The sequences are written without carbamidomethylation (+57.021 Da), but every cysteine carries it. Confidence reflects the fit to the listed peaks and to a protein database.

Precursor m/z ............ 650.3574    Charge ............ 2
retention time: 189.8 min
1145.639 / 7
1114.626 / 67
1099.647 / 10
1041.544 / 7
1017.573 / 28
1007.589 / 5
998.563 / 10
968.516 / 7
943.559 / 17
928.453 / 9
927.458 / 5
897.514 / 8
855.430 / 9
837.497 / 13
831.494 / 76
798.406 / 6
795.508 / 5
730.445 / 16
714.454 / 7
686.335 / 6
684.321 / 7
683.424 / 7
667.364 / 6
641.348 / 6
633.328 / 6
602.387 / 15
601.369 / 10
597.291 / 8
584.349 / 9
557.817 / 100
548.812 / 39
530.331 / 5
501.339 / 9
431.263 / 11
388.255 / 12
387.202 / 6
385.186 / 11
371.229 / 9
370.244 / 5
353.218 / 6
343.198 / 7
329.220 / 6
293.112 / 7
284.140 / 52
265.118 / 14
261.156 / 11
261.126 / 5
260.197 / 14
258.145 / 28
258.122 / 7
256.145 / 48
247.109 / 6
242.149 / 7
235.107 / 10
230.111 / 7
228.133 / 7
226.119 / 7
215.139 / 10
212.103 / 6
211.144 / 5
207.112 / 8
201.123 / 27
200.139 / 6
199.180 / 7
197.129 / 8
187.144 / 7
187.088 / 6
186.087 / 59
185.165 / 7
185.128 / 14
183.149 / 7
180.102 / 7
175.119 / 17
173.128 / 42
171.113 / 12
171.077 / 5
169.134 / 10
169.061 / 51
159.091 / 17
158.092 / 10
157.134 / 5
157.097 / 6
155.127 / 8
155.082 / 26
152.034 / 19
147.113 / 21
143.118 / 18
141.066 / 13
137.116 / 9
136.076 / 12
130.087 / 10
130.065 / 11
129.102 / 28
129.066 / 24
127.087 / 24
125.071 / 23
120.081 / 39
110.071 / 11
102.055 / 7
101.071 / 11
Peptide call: GQPWTQTLQLK
P(correct): 99%
Chemical formula: C59H94N16O17
Mass error: +1.5 ppm
Protein's organism: Homo sapiens
Precursor neutral mass: 1298.700 Da
Assignments:
y9++: 557.82
y7+: 831.49
y9+: 1114.63
b2+: 186.09
b2-NH3+: 169.06
y9-H2O++: 548.81
y8+: 1017.57
y1-H2O+: 129.10
y1+: 147.11
W immonium: 159.09
y6+: 730.45
y5+: 602.39
y2+: 260.20
y3+: 388.26
internal PWT: 385.19
Q immonium: 101.07
y1-NH3+: 130.09
a2+: 158.09
y3-NH3+: 371.23
y4+: 501.34
internal QTL: 343.20
prec-H2O++: 641.35
y3-H2O+: 370.24

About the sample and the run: Sample species: Homo sapiens. Sample details: material: formalin-fixed paraffin-embedded tumor tissue; clinical group: diffuse large B-cell lymphoma; mixed: patient tumor and super-SILAC cell line standard; extract: tryptic peptides, strong anion exchange fractionation. Proteolysis was carried out with trypsin. The peptide ions were fragmented by HCD.